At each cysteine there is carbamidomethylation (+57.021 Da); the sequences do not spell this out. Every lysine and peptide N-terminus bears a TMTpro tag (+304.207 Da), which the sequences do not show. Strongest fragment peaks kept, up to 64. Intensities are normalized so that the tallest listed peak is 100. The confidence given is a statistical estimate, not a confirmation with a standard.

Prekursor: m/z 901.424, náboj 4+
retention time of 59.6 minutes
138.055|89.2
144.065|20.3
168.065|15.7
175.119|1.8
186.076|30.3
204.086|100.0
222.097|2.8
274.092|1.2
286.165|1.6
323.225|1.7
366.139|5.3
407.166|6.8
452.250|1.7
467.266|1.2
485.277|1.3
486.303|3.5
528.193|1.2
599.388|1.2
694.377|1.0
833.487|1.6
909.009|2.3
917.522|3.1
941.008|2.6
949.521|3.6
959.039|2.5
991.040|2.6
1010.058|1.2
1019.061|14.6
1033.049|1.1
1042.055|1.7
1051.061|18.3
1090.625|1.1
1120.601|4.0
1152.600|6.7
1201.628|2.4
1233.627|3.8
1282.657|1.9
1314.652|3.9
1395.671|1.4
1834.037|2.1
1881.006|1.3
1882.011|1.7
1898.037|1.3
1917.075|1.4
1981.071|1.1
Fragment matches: 175.119 y1 +R, 486.303 y4 +PTL, 599.388 y5 +L, 833.487 y7 +SF, 1090.625 y10 +GSL, 452.250 b1 +M[Oxidation], 694.377 b3 +IE, 138.055 oxonium HexNAc fragment, 144.065 oxonium HexNAc fragment, 168.065 oxonium HexNAc-2H2O, 186.076 oxonium HexNAc-H2O, 204.086 oxonium HexNAc, 366.139 oxonium HexHexNAc, 528.193 oxonium Hex2HexNAc, 949.521 Y0(2+), 1051.061 Y1(2+), 1233.627 Y3(2+), 1314.652 Y4(2+), 1395.671 Y5(2+), 1898.037 Y0
Match: M[Oxidation]IEN[Glycan:HexNAc6Hex3]GSLSFLPTLR (confidence 0.90)
Modifications: oxidation on M1 and an N-glycan of composition HexNAc6Hex3 on N4
Chemical formula: C144[13C]7H249N25[15N]2O70S
Bonds covered: 7 of 13
Precursor neutral mass: 3601.667 Da

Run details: The sample originates from Homo sapiens. The sample: material: aortic valve leaflet; extract: guanidine HCl extract, glycopeptide enriched (HILIC-Z); multiplexed groups: control valve, noncalcified and calcified regions of diseased valve, pooled reference. Proteins were cut into peptides with trypsin. The mass spectrometer used was Orbitrap Ascend, with HCD as the fragmentation method.